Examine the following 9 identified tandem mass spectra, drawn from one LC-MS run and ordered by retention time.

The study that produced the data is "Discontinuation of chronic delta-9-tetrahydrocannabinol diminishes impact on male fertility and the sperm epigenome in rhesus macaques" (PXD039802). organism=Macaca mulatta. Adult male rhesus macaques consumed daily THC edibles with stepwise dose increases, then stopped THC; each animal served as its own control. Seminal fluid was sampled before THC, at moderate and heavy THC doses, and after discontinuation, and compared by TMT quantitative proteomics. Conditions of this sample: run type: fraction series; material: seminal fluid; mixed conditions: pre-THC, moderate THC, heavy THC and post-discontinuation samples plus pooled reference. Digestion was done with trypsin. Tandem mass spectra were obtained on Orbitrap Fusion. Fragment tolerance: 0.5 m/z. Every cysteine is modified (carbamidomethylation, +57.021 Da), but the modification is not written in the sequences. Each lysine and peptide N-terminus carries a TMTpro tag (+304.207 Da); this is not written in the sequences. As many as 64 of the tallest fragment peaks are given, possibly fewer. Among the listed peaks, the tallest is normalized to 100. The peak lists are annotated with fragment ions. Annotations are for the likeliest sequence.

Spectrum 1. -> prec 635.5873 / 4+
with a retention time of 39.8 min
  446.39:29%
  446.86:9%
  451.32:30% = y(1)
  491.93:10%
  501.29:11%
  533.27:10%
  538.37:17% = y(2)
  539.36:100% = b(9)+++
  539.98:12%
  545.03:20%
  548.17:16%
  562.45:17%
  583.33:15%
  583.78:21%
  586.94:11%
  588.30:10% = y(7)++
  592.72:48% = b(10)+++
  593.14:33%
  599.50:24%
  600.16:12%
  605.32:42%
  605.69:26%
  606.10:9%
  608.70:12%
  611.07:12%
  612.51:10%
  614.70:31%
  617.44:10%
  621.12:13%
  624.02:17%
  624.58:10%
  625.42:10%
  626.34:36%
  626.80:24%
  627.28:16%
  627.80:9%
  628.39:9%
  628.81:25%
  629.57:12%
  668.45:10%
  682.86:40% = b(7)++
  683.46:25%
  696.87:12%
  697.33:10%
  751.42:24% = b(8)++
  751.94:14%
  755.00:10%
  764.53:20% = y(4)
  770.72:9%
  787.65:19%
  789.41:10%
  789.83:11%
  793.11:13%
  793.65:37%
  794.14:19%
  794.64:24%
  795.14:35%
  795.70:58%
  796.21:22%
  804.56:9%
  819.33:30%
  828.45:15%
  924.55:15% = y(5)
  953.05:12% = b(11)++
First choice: GPKPCTDHNCEPSK
Conf.: 98%

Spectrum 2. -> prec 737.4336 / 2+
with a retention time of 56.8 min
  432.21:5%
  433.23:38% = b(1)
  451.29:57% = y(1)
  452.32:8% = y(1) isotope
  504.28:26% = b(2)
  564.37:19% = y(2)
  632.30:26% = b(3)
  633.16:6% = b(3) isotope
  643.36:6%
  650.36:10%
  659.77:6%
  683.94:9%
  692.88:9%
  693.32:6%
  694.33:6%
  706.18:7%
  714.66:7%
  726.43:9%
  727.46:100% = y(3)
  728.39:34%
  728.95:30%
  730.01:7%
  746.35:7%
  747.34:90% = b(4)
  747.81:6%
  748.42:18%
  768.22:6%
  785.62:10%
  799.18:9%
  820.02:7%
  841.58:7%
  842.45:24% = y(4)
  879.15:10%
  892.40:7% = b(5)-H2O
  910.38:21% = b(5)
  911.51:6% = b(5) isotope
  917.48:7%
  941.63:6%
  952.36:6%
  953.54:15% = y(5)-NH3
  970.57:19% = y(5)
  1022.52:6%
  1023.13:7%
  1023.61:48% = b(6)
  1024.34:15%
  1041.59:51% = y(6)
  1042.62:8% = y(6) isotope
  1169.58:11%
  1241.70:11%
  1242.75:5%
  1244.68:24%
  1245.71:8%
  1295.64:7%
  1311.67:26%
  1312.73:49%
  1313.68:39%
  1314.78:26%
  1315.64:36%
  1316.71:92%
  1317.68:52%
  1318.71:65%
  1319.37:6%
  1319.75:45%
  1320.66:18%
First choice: QAQDYLK
Conf.: 99%

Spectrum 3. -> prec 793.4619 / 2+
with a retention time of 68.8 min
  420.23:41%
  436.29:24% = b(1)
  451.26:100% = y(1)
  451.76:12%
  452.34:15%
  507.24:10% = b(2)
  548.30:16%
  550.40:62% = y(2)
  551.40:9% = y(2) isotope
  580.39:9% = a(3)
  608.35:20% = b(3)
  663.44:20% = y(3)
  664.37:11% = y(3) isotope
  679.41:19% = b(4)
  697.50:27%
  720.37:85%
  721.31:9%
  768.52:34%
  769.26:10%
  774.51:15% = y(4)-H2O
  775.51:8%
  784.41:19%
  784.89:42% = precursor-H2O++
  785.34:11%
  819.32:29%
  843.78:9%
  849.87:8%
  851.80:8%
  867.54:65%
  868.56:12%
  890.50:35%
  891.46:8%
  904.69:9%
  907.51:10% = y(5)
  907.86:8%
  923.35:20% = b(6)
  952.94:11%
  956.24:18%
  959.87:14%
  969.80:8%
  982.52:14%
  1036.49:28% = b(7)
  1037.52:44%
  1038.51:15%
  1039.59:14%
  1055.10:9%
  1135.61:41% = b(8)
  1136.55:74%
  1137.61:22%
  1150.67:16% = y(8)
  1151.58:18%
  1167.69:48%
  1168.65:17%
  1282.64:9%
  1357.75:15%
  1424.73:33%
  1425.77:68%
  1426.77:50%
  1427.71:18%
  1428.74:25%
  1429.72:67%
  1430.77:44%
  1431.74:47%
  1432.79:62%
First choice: MATADEIVK
Conf.: 99%

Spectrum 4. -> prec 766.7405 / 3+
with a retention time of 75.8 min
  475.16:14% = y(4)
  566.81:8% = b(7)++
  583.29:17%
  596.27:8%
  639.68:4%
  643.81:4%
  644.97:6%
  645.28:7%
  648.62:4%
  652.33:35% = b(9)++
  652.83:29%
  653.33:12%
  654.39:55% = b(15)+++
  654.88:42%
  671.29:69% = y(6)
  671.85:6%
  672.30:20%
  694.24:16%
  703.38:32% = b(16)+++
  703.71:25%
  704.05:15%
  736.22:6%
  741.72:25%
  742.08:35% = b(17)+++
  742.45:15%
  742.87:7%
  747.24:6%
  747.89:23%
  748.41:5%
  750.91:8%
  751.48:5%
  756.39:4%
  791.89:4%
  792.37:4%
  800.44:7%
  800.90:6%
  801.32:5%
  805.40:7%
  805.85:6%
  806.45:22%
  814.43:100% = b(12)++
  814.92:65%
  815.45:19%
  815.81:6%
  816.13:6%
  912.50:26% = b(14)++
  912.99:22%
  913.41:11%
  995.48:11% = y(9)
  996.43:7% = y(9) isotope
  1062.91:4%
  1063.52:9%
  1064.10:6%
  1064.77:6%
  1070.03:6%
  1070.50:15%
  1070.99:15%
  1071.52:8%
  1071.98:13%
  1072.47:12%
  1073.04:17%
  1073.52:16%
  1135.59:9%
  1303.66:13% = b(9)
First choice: RVVIACEGNPQVPVHFDG
Conf.: 90%

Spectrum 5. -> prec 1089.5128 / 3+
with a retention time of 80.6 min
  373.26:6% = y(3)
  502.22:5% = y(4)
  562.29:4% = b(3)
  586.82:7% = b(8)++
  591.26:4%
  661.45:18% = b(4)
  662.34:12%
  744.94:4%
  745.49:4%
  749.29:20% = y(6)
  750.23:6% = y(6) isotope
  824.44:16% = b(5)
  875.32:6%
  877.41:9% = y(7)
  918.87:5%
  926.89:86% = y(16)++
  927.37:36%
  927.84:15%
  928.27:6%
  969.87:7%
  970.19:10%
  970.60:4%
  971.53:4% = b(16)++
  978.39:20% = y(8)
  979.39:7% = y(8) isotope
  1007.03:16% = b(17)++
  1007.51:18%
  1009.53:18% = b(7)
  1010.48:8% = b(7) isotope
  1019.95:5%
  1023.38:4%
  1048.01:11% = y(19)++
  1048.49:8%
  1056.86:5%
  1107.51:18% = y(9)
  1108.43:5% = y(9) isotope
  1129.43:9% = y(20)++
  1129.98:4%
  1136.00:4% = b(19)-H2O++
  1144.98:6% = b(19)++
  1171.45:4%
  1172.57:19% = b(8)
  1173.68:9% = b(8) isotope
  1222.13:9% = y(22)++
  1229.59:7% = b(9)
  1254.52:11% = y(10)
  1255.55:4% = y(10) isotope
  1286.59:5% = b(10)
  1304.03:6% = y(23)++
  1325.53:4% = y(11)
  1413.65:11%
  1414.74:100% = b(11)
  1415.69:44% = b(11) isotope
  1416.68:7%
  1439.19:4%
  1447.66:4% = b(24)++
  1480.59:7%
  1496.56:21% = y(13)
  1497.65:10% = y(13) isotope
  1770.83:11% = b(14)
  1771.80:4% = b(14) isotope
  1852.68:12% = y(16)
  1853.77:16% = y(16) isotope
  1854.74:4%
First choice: SVAVYGQYGGQPCVGNAFETQSCEPTR
Conf.: 99%

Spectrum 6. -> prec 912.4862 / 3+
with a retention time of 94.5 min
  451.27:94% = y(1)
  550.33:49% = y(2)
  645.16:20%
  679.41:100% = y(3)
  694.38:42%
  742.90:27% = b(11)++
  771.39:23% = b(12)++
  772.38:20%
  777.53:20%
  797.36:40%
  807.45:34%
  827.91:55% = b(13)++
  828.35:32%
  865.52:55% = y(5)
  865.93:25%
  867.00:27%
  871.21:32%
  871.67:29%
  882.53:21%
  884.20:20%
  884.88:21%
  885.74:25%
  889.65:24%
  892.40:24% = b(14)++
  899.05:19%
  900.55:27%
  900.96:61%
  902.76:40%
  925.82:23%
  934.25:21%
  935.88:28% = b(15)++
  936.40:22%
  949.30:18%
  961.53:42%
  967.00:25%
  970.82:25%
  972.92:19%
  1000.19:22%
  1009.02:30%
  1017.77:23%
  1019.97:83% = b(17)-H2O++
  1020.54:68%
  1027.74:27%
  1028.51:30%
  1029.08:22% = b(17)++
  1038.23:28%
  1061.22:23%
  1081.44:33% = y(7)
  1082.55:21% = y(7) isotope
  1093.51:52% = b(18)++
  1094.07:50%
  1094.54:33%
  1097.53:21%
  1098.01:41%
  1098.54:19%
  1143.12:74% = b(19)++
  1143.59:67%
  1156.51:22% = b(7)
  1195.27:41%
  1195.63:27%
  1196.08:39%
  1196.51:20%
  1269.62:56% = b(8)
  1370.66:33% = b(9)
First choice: CYQGTLEITGGGIESSVEVK
Conf.: 90%

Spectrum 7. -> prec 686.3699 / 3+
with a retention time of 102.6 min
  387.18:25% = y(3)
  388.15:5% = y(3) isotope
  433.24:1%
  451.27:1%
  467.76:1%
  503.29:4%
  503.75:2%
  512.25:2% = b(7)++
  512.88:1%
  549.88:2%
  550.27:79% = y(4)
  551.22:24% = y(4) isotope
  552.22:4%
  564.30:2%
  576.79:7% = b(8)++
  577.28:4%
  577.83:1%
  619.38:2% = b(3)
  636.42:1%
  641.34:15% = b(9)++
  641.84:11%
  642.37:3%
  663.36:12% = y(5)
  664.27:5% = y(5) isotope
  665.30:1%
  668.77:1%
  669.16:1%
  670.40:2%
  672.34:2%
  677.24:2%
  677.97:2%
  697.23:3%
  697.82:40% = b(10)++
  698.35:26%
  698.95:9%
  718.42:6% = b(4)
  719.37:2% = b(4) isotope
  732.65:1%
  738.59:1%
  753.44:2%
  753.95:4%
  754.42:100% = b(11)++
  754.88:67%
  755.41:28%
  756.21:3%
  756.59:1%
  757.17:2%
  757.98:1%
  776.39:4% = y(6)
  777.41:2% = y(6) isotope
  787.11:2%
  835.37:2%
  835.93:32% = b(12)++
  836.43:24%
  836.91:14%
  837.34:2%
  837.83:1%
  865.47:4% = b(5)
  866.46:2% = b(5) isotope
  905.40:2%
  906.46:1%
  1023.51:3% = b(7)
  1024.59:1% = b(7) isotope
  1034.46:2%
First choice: SQVVFSAEELIYPDR
Conf.: 99%

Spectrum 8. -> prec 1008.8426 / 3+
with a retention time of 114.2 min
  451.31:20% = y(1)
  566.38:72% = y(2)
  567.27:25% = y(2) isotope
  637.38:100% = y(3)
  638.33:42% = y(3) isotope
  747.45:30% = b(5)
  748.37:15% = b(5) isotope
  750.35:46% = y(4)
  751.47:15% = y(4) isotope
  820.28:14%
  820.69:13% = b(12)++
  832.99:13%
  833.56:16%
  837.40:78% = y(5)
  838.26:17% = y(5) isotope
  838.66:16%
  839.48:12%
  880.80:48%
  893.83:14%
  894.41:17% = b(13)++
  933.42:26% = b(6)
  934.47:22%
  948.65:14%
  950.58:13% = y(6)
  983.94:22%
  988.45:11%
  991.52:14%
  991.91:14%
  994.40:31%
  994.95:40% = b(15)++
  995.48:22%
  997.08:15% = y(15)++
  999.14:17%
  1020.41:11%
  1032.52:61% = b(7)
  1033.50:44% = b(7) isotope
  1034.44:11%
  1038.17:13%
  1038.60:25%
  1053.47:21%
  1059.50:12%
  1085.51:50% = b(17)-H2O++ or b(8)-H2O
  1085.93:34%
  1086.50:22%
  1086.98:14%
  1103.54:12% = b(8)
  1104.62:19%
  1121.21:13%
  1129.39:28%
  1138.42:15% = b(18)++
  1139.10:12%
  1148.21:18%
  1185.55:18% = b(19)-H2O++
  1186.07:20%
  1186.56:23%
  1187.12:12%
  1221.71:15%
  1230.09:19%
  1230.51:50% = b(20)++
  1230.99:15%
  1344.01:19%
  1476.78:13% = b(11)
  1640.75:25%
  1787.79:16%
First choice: ANDAAWVAEEDYFNSSLSLADK
Conf.: 99%

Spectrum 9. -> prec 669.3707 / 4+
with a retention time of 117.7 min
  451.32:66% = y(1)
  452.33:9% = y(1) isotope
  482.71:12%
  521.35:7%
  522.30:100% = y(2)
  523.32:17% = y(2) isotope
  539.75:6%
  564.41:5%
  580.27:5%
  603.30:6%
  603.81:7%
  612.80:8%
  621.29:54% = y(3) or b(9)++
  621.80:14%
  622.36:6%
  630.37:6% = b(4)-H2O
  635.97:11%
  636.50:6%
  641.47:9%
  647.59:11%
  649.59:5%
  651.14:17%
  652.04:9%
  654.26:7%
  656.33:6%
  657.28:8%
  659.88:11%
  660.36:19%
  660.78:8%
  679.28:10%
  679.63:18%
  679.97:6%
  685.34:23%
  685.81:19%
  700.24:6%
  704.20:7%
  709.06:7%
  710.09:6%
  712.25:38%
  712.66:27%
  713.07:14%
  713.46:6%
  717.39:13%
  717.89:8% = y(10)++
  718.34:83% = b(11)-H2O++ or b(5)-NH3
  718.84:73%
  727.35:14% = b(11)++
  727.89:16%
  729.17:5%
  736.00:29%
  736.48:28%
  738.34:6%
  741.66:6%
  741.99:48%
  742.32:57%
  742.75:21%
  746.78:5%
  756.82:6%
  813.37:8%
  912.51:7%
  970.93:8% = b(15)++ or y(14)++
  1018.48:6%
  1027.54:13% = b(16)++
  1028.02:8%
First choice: TQGGSQTNYVLQTEELVAK
Conf.: 90%